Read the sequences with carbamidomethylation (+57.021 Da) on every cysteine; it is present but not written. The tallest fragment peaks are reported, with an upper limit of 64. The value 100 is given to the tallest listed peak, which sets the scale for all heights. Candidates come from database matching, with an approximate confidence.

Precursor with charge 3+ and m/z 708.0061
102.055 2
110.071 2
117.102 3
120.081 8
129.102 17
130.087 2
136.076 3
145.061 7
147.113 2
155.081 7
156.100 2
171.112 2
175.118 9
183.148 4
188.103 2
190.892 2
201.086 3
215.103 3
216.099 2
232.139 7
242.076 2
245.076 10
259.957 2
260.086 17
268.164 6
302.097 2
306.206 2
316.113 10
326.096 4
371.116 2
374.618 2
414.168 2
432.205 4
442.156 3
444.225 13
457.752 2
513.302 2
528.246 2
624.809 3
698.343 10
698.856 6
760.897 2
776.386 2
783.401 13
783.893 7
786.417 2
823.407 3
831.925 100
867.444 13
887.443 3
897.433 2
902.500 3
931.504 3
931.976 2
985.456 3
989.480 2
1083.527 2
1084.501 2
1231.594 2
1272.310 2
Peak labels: 831.925 y14^2+, 260.086 b3, 867.444 y15^2+, 783.401 y13^2+, 444.225 y7^2+, 698.343 y11^2+, 316.113 int(DEA), 245.076 int(DE), 175.118 y1, 120.081 imm. F, 145.061 b2, 155.081 int(PG), 268.164 int(PGL), 432.205 y3, 823.407 y14-NH3^2+, 215.103 int(VD), 624.809 y10^2+, 887.443 y7, 201.086 int(EA), 985.456 y8-NH3, 442.156 b5-H2O, 102.055 imm. E, 242.076 b3-H2O, 1083.527 y9-H2O, 1231.594 y10-NH3, 371.116 b4-H2O, 1084.501 y9-NH3, 931.976 y16^2+, 989.480 y17^2+, 302.097 int(GDE), 171.112 int(GL)
Assignment: SGDEAPGLFFVDAERVPCR
Probability correct: 0.99
Molecular formula: C92H140N26O30S; Monoisotopic mass: 2120.9949 Da; Matched intensity: 74%; Cleavages seen: 10 of 18; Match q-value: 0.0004; Protein: Protein amnionless (AMN, Q9BXJ7); Organism: Homo sapiens; Neutral mass: 2120.996 Da

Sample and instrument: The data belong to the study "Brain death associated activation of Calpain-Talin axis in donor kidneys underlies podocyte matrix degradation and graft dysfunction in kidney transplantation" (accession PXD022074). The biological source of the sample is Homo sapiens. Recorded for this sample: run type: fraction series; material: kidney cortex biopsy, pooled; fraction: gel slice 16. The protease here was trypsin. The data come from Q Exactive HF.